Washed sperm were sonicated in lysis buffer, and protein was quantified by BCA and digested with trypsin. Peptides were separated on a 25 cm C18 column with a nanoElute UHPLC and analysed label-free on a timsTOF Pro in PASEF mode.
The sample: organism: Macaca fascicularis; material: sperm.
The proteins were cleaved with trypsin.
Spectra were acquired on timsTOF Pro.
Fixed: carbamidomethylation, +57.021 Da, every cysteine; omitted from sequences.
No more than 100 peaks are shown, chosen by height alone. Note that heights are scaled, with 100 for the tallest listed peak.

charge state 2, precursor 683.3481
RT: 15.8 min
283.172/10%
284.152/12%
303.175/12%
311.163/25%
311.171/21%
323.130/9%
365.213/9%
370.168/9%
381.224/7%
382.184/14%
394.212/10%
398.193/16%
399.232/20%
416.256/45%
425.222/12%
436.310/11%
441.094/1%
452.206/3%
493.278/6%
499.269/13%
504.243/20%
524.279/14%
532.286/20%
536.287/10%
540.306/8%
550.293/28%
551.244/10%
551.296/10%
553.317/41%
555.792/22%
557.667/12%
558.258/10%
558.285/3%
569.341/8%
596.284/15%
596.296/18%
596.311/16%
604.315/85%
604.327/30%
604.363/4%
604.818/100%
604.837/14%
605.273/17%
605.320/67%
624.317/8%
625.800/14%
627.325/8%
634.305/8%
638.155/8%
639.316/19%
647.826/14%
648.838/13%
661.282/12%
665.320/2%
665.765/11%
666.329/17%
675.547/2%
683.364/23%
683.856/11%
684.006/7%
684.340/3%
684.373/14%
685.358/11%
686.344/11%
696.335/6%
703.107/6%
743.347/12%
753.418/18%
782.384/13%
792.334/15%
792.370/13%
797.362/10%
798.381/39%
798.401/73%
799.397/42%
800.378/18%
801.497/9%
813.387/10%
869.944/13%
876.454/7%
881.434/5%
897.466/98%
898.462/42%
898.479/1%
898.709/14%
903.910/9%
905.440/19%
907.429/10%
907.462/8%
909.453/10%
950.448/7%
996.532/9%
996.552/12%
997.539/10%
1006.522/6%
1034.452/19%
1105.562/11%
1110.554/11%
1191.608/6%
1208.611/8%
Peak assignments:
303.175 → y2+
311.171 → internal PNV
370.168 → b4+
399.232 → y3-NH3+
416.256 → y3+
452.206 → b5-NH3+
524.279 → internal PNVVN
536.287 → y4-NH3+
550.293 → b6-H2O+
551.296 → b6-H2O+ isotope
553.317 → y4+
555.792 → y9++
596.296 → b11++
604.327 → y10++
639.316 → y11-NH3++
647.826 → y11++
665.320 → b7-NH3+
798.401 → y6+
813.387 → b8+
897.466 → y7+
898.462 → y7+ isotope
950.448 → b9+
996.532 → y8+
997.539 → y8+ isotope
Potential peptides:
1) ASPNVVNMHLQR 0.99
PTMs: none; Elemental formula: C57H96N20O17S; Precursor mass error: -12.2 ppm; Explained intensity: 34%; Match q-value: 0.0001; Observed mass: 1364.682 Da; Specificity: one end was not made by the enzyme; Order not fixed by the main ion series: N7-M8